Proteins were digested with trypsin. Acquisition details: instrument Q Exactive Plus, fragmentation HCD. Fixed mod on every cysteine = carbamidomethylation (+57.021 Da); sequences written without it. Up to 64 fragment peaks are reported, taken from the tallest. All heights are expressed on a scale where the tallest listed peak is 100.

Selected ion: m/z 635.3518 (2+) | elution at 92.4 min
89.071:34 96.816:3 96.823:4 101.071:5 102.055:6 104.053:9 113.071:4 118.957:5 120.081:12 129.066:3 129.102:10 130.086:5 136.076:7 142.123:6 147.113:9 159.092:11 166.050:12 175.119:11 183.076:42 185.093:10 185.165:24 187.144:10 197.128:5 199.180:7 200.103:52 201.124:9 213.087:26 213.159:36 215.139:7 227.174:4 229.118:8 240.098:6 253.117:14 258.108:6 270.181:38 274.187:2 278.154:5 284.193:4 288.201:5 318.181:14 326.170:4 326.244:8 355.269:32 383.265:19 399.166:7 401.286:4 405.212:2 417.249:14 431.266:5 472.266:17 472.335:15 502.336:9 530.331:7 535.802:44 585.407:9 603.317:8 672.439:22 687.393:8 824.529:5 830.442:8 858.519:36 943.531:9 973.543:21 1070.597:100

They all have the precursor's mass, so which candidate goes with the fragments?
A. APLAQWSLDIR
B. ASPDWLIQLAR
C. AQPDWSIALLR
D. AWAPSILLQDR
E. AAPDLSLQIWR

The answer is AQPDWSIALLR, option C. How many b and y ions does each candidate match? 2 for A, 1 for B, 10 for C, 1 for D and 1 for E.

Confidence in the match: 0.99
Annotated peaks:
175.119: y(1)
288.201: y(2)
401.286: y(3)
585.407: y(5)
672.439: y(6)
858.519: y(7)
973.543: y(8)
1070.597: y(9)
535.802: y(9)(2+)
200.103: b(2)
183.076: b(2)-NH3
399.166: internal PDW
101.071: imm Q
159.092: imm W